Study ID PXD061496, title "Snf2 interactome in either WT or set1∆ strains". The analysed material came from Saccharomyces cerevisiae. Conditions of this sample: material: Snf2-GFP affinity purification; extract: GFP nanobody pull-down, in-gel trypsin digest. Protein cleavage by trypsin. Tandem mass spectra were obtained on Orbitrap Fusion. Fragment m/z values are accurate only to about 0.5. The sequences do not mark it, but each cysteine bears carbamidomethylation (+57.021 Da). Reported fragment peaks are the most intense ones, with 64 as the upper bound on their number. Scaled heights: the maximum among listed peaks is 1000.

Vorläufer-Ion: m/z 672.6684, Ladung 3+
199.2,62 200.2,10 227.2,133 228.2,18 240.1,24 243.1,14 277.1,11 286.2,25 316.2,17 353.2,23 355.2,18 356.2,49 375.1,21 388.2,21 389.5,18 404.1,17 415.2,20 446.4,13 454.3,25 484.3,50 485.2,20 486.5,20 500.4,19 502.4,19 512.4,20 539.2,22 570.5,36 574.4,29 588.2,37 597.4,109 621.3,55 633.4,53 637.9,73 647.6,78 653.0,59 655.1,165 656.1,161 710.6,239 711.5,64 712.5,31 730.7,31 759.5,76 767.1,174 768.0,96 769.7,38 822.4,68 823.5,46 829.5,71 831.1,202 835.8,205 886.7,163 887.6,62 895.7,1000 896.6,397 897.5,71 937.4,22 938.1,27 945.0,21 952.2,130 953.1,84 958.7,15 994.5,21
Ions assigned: a2 199.2; b2 227.2; b3 356.2; y3 388.2; b4 484.3; b4+i 485.2; y9²⁺ 588.2; b5 597.4; y10²⁺ 653.0; y11²⁺ 710.6; y12²⁺ 767.1; y13²⁺ 831.1; y14-H2O²⁺ or y14-NH3²⁺ 886.7; y14²⁺ 895.7; y15²⁺ 952.2
Hits:
1. ILEQIDENWS(+27.99)KEDLQK (confidence 0.80)